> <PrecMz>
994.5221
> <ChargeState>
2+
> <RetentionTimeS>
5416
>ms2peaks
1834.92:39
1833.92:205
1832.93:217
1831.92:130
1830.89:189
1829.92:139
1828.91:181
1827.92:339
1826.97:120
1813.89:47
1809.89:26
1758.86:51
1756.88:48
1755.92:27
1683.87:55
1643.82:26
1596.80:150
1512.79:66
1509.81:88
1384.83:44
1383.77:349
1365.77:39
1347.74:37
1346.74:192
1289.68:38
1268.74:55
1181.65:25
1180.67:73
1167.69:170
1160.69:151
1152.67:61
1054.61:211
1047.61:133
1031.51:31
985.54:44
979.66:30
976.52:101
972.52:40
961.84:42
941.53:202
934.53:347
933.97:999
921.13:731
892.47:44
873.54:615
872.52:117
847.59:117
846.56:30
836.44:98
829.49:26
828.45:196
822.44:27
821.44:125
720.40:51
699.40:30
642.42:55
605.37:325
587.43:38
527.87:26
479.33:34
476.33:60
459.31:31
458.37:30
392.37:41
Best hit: [+304.2071]-SSYGEILLTDEMLGR
Est. probability: 0.99
Precursor mass error: +2.0 ppm
Cleavages seen: 14 of 14
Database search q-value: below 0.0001
Protein: tRNA adenosine deaminase-associated protein (KY5_3925, A0A291QBV0)
Protein positions: 81-95
Protein's organism: Streptomyces formicae
Identified fragments:
476.33: y(4)
605.37: y(5)
720.40: y(6)
821.44: y(7)
934.53: y(8)
1047.61: y(9)
1160.69: y(10)
1289.68: y(11)
1346.74: y(12)
1509.81: y(13)
1596.80: y(14)
392.37: b(1)
479.33: b(2)
642.42: b(3)
699.40: b(4)
828.45: b(5)
941.53: b(6)
1054.61: b(7)
1167.69: b(8)
1268.74: b(9)
1383.77: b(10)
1512.79: b(11)
1643.82: b(12)
1756.88: b(13)
1813.89: b(14)
458.37: y(4)-H2O
459.31: y(4)-NH3
587.43: y(5)-H2O
1365.77: b(10)-H2O
985.54: prec-H2O(2+)
822.44: y(7) 13C
829.49: b(5) 13C
1347.74: y(12) 13C
1384.83: b(10) 13C

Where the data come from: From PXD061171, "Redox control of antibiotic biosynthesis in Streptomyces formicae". Biological source: Streptomyces formicae. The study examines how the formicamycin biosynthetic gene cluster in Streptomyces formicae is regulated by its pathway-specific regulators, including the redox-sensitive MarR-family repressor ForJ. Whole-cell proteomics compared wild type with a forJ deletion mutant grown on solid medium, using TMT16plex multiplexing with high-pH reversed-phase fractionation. Experimental condition: material: whole-cell biomass; medium: SFM agar; time: 5 days growth. Proteins were subjected to digestion with trypsin. Note that the data were acquired on Orbitrap Eclipse with CID fragmentation. Fragment masses are of low resolution, good to about 0.5 m/z.